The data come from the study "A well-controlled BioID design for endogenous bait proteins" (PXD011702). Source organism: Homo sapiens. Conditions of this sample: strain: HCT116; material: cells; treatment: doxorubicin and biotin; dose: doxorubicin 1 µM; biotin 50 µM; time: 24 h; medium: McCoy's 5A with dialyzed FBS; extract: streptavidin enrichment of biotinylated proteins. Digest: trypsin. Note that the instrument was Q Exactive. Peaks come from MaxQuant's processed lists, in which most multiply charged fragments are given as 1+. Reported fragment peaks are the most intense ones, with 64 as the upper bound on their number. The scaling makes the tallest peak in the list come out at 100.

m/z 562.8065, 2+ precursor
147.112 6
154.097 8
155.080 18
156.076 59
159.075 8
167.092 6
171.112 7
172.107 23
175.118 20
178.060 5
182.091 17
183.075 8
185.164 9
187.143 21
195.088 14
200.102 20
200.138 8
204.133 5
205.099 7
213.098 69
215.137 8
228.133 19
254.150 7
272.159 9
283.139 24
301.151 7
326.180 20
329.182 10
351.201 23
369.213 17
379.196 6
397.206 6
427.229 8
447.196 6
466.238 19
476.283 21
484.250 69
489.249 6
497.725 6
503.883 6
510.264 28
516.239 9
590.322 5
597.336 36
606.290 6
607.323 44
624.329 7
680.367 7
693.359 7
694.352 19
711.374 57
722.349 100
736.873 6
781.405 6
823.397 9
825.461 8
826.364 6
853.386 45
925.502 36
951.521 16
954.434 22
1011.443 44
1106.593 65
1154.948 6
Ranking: {"QATINIGTIGH": "near certain, 99%"}
Modified residues: none; Elemental formula: C48H81N15O16; Precursor error: -0.1 ppm; Precursor neutral mass: 1123.598 Da; Residues whose order the peaks leave open: Q1-A2
Fragment annotation:
147.112 6 ?
154.097 8 ?
155.080 18 ?
156.076 59 y(1)
159.075 8 int(GT)
167.092 6 ?
171.112 7 int(IG)
172.107 23 a(2)
175.118 20 ?
178.060 5 ?
182.091 17 b(2)-H2O
183.075 8 b(2)-NH3
185.164 9 ?
187.143 21 int(TI-CO)
195.088 14 y(2)-H2O
200.102 20 b(2)
200.138 8 int(IN-CO)
204.133 5 ?
205.099 7 ?
213.098 69 y(2)
215.137 8 int(TI)
228.133 19 int(IN)
254.150 7 int(IGT-H2O)
272.159 9 int(IGT)
283.139 24 b(3)-H2O
301.151 7 b(3)
326.180 20 y(3)
329.182 10 int(TIN)
351.201 23 ?
369.213 17 ?
379.196 6 ?
397.206 6 b(4)-NH3
427.229 8 y(4)
447.196 6 ?
466.238 19 y(5)-H2O
476.283 21 ?
484.250 69 y(5)
489.249 6 ?
497.725 6 ?
503.883 6 ?
510.264 28 b(5)-H2O
516.239 9 ?
590.322 5 ?
597.336 36 y(6)
606.290 6 ?
607.323 44 ?
624.329 7 b(6)-NH3
680.367 7 b(7)-H2O
693.359 7 y(7)-H2O
694.352 19 y(7)-NH3
711.374 57 y(7)
722.349 100 ?
736.873 6 ?
781.405 6 b(8)-H2O
823.397 9 ?
825.461 8 ?
826.364 6 ?
853.386 45 ?
925.502 36 y(9)
951.521 16 b(10)-H2O
954.434 22 ?
1011.443 44 ?
1106.593 65 ?
1154.948 6 ?